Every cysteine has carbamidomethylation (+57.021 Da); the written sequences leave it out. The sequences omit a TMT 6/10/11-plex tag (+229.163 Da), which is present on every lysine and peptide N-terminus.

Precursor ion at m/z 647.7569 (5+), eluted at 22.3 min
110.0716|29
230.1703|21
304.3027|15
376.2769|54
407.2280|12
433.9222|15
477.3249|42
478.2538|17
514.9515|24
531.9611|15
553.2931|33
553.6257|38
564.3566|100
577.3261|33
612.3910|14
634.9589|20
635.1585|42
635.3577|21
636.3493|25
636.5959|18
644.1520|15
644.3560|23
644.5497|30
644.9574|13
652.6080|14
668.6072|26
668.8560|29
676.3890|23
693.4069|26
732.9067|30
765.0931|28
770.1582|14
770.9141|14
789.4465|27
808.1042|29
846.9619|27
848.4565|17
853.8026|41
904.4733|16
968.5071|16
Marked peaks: 564.3566 -> y3+, 376.2769 -> y1+, 635.1585 -> prec-CH4SO^5 isotope, 477.3249 -> y2+, 853.8026 -> y17+++, 553.6257 -> b10+++ isotope, 553.2931 -> b10+++, 577.3261 -> b3+, 732.9067 -> y10++, 110.0716 -> imm(H), 808.1042 -> y16+++, 765.0931 -> y15+++, 789.4465 -> y11++, 846.9619 -> y12++, 693.4069 -> y4+, 514.9515 -> b9+++, 644.3560 -> prec-NH3^5, 676.3890 -> b4+, 230.1703 -> whole tag, 635.3577 -> prec-CH4SO^5 2nd isotope, 634.9589 -> prec-CH4SO^5, 478.2538 -> b2+, 968.5071 -> y14++, 904.4733 -> y13++, 644.1520 -> prec-H2O^5, 433.9222 -> b7+++, 612.3910 -> b4-CH4SO+, 407.2280 -> b5++
Assignment: TM[Oxidation]VVHEKQDDLGKGGNEESTK
Match confidence: 99%
Formula: C126[13C]16H236N32[15N]4O46S | Explained intensity: 78% | Protein: Superoxide dismutase [Cu-Zn] (Sod1, P07632) | Location: 117-137 | Protein's organism: Rattus norvegicus | Precursor neutral mass: 3233.748 Da | Residues the ladder does not order: T1-M2, G12-E17

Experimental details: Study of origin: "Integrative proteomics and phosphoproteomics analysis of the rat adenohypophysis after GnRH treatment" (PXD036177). Material from Rattus norvegicus was analysed. Sample details: material: adenohypophysis; multiplexed conditions: negative control and GnRH (gonadorelin) treated. The proteins had been digested by trypsin. Note that the data were acquired on Q Exactive HF with HCD fragmentation.